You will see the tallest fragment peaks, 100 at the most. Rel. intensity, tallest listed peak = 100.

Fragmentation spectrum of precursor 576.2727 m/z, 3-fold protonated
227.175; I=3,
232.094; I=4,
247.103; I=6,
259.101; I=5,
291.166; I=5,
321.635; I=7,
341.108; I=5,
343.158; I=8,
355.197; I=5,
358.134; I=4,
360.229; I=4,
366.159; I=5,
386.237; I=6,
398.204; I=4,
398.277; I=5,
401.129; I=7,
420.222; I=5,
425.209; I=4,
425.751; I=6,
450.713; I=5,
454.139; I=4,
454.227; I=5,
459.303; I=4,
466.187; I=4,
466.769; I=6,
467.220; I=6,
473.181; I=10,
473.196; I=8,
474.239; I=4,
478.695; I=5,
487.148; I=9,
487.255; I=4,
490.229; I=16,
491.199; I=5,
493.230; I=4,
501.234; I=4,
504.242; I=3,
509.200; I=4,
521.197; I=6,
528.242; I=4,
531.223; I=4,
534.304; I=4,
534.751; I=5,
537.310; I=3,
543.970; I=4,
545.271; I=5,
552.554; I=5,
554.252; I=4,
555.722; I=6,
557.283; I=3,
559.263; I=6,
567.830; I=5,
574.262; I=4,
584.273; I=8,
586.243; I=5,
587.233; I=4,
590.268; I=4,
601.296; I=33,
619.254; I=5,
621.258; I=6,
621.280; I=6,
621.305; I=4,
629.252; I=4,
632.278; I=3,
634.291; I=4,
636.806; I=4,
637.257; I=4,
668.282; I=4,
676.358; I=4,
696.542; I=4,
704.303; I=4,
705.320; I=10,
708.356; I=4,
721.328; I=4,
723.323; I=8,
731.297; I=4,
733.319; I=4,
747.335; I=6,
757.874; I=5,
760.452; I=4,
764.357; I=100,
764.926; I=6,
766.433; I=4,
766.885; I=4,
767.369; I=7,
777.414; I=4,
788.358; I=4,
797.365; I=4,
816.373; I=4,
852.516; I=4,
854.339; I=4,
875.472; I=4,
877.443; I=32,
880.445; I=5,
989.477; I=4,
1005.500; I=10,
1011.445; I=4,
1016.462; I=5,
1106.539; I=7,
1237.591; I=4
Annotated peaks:
- y4, 487.255
- y5, 601.296
- y6, 764.357
- y7, 877.443
- y8, 1005.500
- y9, 1106.539
- y10, 1237.591
- b3, 343.158
- b4, 490.229
- b5, 621.280
- y3-NH3, 355.197
- y5-NH3, 584.273
- y6-NH3, 747.335
- y9-NH3²⁺, 545.271
- b4-NH3, 473.196
- b6-H2O, 704.303
- internal NDQ, 358.134
- internal MTQI, 474.239
- internal YNDQ, 521.197
Top hit: NVEFMTQIYNDQPK
Confidence: almost certain
Modified residues: none; Formula: C76H115N19O25S; Monoisotopic mass: 1725.8032 Da; Precursor error: -4.0 ppm; Bonds covered: 8 of 13; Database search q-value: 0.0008; Neutral mass: 1725.796 Da; Termini: one end was not made by the enzyme; Order not shown by the fragments: N1-E3, D11-K14

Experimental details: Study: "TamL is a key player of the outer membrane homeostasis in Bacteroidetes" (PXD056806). The sample material stems from Flavobacterium johnsoniae. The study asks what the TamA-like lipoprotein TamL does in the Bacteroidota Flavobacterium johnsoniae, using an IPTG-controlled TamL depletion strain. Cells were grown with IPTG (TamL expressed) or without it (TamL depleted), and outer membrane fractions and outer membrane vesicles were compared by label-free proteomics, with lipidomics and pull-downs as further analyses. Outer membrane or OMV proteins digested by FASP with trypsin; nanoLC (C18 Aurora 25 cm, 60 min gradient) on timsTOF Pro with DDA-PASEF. Sample conditions: medium: CYE medium. Proteins were proteolysed with trypsin. Note that the instrument was timsTOF Pro.